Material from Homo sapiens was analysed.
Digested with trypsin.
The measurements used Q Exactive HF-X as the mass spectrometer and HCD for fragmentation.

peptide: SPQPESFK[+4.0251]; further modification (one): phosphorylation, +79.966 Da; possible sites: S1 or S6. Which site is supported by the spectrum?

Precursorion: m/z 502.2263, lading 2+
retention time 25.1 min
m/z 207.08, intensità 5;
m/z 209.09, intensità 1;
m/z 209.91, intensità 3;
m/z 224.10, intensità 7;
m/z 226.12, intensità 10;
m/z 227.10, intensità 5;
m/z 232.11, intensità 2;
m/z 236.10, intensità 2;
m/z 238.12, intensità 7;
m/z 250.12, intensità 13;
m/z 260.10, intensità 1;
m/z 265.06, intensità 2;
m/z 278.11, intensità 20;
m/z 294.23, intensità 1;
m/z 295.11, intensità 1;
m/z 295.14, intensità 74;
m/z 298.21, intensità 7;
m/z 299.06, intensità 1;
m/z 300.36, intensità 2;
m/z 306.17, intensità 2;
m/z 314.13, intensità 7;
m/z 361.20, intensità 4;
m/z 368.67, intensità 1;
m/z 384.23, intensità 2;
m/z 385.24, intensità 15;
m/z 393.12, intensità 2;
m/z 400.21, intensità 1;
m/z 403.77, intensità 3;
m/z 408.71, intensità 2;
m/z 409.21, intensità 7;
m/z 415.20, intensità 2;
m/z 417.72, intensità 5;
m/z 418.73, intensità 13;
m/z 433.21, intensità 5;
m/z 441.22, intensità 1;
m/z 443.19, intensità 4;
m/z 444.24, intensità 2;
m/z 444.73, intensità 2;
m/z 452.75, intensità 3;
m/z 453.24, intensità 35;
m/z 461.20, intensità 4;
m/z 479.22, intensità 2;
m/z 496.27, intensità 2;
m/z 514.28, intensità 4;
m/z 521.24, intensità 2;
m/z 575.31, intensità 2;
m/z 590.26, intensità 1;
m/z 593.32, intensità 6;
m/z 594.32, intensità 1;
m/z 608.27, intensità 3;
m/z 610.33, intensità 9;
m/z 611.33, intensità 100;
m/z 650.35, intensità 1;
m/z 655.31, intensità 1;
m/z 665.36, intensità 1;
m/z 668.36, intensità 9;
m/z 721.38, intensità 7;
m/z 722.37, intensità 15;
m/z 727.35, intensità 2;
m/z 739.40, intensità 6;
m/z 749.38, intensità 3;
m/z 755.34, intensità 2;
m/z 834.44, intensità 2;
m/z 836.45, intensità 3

The peptide is S[+79.9663]PQPESFK[+4.0251]; the site is S1. Take y3 at 385.24, y7++ at 418.73 and y5 at 611.33: this evidence fits S1 and not S6.

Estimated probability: 99%
Ion assignments:
611.33  y5
295.14  b3-H3PO4
453.24  p-H3PO4++
385.24  y3
722.37  y6-NH3
418.73  y7++
226.12  int PQ
298.21  y2
721.38  y6-H2O
314.13  int PES
593.32  y5-H2O
739.40  y6
227.10  int PE
461.20  int PESF
514.28  y4
361.20  y6-H2O++
836.45  y7
608.27  b6-H3PO4
393.12  b3
496.27  y4-H2O
265.06  b2
755.34  b7-H3PO4
306.17  y5++
521.24  b5-H3PO4
209.09  int PE-H2O